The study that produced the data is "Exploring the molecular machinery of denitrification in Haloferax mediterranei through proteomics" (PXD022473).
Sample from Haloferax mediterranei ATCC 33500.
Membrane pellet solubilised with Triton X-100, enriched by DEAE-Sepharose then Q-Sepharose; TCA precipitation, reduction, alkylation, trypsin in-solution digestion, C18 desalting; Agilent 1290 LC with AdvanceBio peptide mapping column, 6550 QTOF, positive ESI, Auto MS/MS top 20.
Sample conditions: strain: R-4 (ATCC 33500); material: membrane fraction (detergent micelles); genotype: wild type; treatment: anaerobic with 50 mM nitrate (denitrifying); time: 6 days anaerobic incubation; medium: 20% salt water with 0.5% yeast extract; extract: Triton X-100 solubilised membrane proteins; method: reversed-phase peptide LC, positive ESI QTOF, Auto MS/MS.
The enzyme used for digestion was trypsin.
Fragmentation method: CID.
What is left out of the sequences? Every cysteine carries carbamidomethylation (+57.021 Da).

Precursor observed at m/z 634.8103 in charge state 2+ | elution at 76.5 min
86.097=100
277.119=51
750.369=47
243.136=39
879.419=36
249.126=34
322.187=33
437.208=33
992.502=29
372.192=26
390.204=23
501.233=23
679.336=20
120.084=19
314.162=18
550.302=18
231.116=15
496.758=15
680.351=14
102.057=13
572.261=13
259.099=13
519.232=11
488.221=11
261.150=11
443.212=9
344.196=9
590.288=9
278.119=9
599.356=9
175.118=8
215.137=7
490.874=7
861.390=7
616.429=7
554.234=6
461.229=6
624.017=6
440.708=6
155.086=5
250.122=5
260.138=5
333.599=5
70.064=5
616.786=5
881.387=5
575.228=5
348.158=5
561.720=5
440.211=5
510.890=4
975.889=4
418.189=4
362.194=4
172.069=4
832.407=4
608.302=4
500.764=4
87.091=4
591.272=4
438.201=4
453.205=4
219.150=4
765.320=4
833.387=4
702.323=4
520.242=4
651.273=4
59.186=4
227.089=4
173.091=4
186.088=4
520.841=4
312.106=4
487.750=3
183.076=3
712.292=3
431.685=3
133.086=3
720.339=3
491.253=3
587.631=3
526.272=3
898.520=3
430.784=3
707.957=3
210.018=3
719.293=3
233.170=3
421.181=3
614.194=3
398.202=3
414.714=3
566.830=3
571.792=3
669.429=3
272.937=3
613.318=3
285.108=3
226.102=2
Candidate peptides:
1) EFLEAEIDFR (confidence 0.99)
Formula: C58H85N13O19 | Explained intensity: 59% | Backbone bonds with an ion: 8 of 9 | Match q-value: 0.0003 | Organism: Haloferax mediterranei
Ion assignments: 175.12 -> y(1); 322.19 -> y(2); 437.21 -> y(3); 550.30 -> y(4); 679.34 -> y(5); 750.37 -> y(6); 879.42 -> y(7); 440.21 -> y(7) 2+; 992.50 -> y(8); 496.76 -> y(8) 2+; 277.12 -> b(2); 390.20 -> b(3); 590.29 -> b(5); 832.41 -> b(7); 487.75 -> y(8)-H2O 2+; 372.19 -> b(3)-H2O; 501.23 -> b(4)-H2O; 572.26 -> b(5)-H2O; 249.13 -> a(2); 215.14 -> int(LE-CO); 243.14 -> int(LE); 443.21 -> int(LEAE); 86.10 -> imm(L/I)